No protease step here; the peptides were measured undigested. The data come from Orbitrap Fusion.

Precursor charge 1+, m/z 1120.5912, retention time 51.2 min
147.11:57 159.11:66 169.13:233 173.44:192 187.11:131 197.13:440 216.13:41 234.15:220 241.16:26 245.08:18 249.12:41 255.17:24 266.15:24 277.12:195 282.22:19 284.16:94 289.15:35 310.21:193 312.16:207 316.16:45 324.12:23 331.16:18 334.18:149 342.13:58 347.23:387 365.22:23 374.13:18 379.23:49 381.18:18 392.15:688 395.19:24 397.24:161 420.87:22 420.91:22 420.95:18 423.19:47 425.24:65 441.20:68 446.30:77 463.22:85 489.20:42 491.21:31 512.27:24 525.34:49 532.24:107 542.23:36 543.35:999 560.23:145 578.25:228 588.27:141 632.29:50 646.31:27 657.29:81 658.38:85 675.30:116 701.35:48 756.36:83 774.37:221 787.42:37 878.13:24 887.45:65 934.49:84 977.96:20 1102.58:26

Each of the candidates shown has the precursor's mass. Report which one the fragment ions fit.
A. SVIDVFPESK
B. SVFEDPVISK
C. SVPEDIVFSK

SVFEDPVISK, candidate B. Match counts for b and y ions: 5 for A, 15 for B and 6 for C.

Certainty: confident
Labelled peaks:
y5: 543.35
int FED: 392.15
int PV: 197.13
y3: 347.23
int PV-CO: 169.13
b5: 578.25
b7: 774.37
y2: 234.15
int DPV: 312.16
int FE: 277.12
int PVI: 310.21
int PVIS: 397.24
b3: 334.18
b5-H2O: 560.23
b2: 187.11
b6: 675.30
b4: 463.22
y6: 658.38
y8: 934.49
b7-H2O: 756.36
b6-H2O: 657.29
y4: 446.30
int EDPV: 441.20
a2: 159.11
b8: 887.45
int DPVI: 425.24
int EDP: 342.13
y1: 147.11
y5-H2O: 525.34
int FEDP: 489.20
y2-H2O: 216.13
int FE-CO: 249.12
y7: 787.42
int VFED: 491.21
prec-H2O: 1102.58
int EDP-H2O: 324.12
int FED-H2O: 374.13
int ED: 245.08